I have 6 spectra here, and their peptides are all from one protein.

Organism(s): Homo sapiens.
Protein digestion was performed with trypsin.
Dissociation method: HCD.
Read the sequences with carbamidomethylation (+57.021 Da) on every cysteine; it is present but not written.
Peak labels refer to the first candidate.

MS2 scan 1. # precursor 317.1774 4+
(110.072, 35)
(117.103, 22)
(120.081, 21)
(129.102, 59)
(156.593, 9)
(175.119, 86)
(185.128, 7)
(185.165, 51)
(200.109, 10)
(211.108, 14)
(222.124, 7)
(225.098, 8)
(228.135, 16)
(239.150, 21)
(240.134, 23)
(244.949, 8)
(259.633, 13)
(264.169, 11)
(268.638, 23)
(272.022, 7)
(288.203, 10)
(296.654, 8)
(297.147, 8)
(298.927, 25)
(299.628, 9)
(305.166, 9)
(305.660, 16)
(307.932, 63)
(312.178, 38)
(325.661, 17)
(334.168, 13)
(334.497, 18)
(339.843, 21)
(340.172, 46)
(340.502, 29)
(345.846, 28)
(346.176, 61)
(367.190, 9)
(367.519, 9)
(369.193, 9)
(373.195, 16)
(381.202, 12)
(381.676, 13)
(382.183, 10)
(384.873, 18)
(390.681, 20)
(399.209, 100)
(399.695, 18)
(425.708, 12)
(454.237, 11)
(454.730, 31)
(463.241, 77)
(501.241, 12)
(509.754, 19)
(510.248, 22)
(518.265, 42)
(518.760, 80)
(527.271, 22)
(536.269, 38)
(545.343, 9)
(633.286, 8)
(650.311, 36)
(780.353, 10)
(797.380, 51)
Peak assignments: y1 +R 175.119; y2 +H 312.178; y2 2+ 156.593; y3 +S 399.209; y3 2+ 200.109; y4 +H 536.269; y4 2+ 268.638; y5 +N 650.311; y5 2+ 325.661; y6 +F 797.380; y7 2+ +K 463.241; y8 2+ +Q 527.271; y9 3+ +V 384.873; y3-H2O 381.202; y3-NH3 382.183; y4-H2O 2+ 259.633; y5-NH3 633.286; y6-NH3 780.353; y6-NH3 2+ 390.681; y7-H2O 2+ 454.237; y7-NH3 2+ 454.730; y8-NH3 2+ 518.760; a2 185.165; int. HS 225.098; int. VQ 228.135; immonium H 110.072; immonium F 120.081
Suggested sequence: LVQKFNHSHR (prob. 99%)

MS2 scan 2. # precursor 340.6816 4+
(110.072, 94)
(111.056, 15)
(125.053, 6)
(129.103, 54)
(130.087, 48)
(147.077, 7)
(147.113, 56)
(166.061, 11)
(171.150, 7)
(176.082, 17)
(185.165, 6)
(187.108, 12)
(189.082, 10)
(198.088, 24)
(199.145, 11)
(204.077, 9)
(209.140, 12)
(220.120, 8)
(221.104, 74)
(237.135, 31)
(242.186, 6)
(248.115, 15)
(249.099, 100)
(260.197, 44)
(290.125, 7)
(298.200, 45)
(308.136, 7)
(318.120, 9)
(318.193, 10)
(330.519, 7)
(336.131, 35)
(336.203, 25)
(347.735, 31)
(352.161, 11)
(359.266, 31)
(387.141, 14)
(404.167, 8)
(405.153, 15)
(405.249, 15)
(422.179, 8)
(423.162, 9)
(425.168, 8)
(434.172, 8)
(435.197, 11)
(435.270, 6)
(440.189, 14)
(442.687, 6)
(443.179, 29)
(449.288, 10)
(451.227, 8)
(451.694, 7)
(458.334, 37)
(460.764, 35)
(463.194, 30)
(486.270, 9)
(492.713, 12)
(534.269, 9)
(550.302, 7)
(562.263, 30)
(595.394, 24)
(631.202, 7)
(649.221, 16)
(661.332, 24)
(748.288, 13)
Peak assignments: y1 +K 147.113; y2 +L 260.197; y3 +V 359.266; y4 +V 458.334; y5 +H 595.394; y5 2+ 298.200; y6 2+ +V 347.735; y7 2+ +D 405.249; b2 +[-17.0265]-QH 249.099; b2 2+ 125.053; b3 +S 336.131; b4 +S 423.162; b8 2+ 451.694; y1-H2O 129.103; y1-NH3 130.087; y2-H2O 242.186; y8-NH3 2+ 460.764; b3-H2O 318.120; b4-H2O 405.153; b6-NH3 649.221; b7-NH3 748.288; b8-H2O 2+ 442.687; b8-NH3 2+ 443.179; b9-NH3 2+ 492.713; a2 221.104; a3 308.136; int. VV-CO 171.150; int. VV 199.145; int. VH-CO 209.140; int. VH 237.135; int. VHV 336.203; int. DVH 352.161; int. VHVV 435.270; int. HSSQ 440.189; int. HVVL 449.288; immonium H 110.072
Suggested sequence: [-17.0265]-QHSSQDVHVVLK (prob. 99%)

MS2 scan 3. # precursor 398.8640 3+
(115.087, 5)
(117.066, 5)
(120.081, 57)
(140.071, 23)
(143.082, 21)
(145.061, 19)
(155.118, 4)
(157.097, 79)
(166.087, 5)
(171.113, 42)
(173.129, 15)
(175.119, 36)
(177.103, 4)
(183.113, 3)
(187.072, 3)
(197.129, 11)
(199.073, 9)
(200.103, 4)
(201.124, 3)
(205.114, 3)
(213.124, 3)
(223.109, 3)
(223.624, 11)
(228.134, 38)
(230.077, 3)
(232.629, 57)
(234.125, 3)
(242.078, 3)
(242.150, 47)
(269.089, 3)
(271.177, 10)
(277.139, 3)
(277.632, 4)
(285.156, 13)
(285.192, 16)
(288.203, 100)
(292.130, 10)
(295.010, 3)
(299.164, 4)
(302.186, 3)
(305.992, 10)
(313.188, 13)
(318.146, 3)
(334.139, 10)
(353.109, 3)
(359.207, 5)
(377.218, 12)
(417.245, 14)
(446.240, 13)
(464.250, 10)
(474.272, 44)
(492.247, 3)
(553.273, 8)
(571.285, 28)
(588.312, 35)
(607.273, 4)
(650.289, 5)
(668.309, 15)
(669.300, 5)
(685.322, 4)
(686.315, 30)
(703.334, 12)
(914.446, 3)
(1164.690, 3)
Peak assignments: y1 +R 175.119; y2 +L 288.203; y3 +E 417.245; y4 +G 474.272; y5 +N 588.312; y6 +D 703.334; b2 +SG 145.061; b3 +F 292.130; b5 +SL 492.247; b6 +D 607.273; y2-NH3 271.177; y5-NH3 571.285; y6-H2O 685.322; y6-NH3 686.315; a2 117.066; a5 464.250; int. SL-CO 173.129; int. SL-H2O 183.113; int. GE 187.072; int. SL 201.124; int. DN 230.077; immonium F 120.081
Suggested sequence: SGFSLDNGELR (prob. 99%)

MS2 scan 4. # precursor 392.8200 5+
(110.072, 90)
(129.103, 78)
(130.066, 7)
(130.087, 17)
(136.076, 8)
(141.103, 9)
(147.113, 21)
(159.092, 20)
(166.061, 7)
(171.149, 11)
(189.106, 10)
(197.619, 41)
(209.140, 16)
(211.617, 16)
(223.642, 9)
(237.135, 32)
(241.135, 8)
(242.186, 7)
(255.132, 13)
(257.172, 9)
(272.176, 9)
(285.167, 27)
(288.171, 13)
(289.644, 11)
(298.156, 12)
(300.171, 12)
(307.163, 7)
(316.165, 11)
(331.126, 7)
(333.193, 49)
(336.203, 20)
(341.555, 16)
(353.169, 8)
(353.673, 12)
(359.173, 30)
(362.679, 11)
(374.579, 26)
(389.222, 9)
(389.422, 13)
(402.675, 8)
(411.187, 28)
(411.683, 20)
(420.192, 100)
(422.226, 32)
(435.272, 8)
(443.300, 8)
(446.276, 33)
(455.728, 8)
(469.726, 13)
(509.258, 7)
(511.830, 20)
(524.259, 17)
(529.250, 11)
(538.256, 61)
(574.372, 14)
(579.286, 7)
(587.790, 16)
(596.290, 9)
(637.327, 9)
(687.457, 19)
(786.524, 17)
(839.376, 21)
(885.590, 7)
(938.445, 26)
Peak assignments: y1 +K 147.113; y2 +W 333.193; y3 +L 446.276; y3 2+ 223.642; y4 +K 574.372; y5 +L 687.457; y6 +V 786.524; y7 +V 885.590; y7 2+ 443.300; y8 2+ +H 511.830; y8 3+ 341.555; y9 3+ +V 374.579; b2 +RQ 285.167; b3 +H 422.226; b3 2+ 211.617; b4 +S 509.258; b4 2+ 255.132; b5 +S 596.290; b6 2+ +Q 362.679; b7 +D 839.376; b7 2+ 420.192; b8 +V 938.445; b8 2+ 469.726; b9 2+ +H 538.256; b9 3+ 359.173; b10 2+ +V 587.790; b11 2+ +V 637.327; y1-H2O 129.103; y1-NH3 130.087; y2-NH3 316.165; b5-H2O 2+ 289.644; b6-H2O 2+ 353.673; b7-H2O 2+ 411.187; b7-NH3 2+ 411.683; b9-H2O 2+ 529.250; a2 257.172; precursor-H2O 5+ 389.222; precursor-NH3 5+ 389.422; int. VH-CO 209.140; int. VH 237.135; int. LK 242.186; int. LW-CO 272.176; int. LW 300.171; int. SQD 331.126; int. VHV 336.203; int. VHVV 435.272; immonium H 110.072; immonium W 159.092
Suggested sequence: RQHSSQDVHVVLKLWK (prob. 90%)

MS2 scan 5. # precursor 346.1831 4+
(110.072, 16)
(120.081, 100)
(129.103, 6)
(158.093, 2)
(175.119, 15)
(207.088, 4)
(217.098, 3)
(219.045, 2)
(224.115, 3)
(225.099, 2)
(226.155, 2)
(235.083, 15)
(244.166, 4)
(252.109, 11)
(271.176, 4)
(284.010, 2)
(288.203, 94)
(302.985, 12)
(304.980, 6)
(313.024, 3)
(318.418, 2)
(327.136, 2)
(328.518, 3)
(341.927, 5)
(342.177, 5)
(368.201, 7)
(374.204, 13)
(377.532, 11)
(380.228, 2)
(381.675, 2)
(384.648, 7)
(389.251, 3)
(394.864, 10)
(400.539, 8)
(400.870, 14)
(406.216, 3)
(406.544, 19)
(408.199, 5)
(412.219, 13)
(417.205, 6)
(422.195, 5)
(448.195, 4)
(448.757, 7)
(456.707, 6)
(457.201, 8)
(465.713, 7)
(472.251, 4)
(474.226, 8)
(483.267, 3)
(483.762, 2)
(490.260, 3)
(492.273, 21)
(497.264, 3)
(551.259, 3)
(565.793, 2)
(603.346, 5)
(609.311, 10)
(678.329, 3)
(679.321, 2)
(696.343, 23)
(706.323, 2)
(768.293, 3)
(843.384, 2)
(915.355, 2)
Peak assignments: y1 +R 175.119; y2 +I 288.203; y4 +SD 490.260; y5 +I 603.346; y6 2+ +R 380.228; y7 2+ +H 448.757; y8 2+ +S 492.273; y8 3+ 328.518; y9 3+ +H 374.204; y10 3+ +N 412.219; y1-NH3 158.093; y2-NH3 271.176; y4-H2O 472.251; y8-H2O 2+ 483.267; y8-NH3 2+ 483.762; y10-NH3 2+ 609.311; b6-NH3 2+ 381.675; precursor-NH3 4+ 341.927; int. HS-H2O 207.088; int. NH-CO 224.115; int. HS 225.099; int. NH 252.109; immonium H 110.072; immonium F 120.081; precursor-NH3 4+ isotope 342.177
Suggested sequence: FNHSHRISDIR (prob. 99%)

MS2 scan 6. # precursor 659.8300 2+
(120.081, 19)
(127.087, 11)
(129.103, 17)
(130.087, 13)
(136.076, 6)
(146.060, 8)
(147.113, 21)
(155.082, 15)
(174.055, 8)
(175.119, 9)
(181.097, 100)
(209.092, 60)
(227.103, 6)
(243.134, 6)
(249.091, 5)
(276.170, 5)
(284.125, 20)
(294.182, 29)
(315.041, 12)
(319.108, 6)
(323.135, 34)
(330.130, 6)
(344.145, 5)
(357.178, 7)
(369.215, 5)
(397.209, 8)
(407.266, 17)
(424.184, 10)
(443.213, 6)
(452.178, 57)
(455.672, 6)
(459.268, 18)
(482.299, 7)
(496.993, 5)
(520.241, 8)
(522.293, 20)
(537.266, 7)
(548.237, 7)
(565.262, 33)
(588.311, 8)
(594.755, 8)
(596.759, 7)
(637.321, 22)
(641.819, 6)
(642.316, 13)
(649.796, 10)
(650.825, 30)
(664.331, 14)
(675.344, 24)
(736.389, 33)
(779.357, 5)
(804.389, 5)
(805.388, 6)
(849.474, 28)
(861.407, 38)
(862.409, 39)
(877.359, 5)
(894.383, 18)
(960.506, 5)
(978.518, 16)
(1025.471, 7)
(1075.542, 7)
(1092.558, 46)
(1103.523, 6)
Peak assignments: y1 +K 147.113; y2 +F 294.182; y3 +L 407.266; y4 +D 522.293; y5 +D 637.321; y6 +V 736.389; y7 +L 849.474; y8 +E 978.518; y9 +N 1092.558; b2 +[+42.0106]-SP 227.103; b9 1025.471; y1-H2O 129.103; y1-NH3 130.087; y2-H2O 276.170; y8-H2O 960.506; y9-NH3 1075.542; b2-H2O 209.092; b3-H2O 323.135; b4-H2O 452.178; b5-H2O 565.262; b6-H2O 664.331; b7-H2O 779.357; b8-H2O 894.383; precursor-H2O 2+ 650.825; int. EL 243.134; int. VDD 330.130; int. DDL 344.145; int. NEL 357.178; int. LVDD 443.213; immonium F 120.081
Suggested sequence: [+42.0106]-SPNELVDDLFK (prob. 99%)

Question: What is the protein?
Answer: NSFL1 cofactor p47 (NSFL1C, Q9UNZ2).

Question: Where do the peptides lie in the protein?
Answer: SPNELVDDLFK (114-124), RQHSSQDVHVVLKLWK (173-188), QHSSQDVHVVLK (174-185), SGFSLDNGELR (189-199), LVQKFNHSHR (308-317), FNHSHRISDIR (312-322).

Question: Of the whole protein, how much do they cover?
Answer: Coverage 14% (53/370 residues).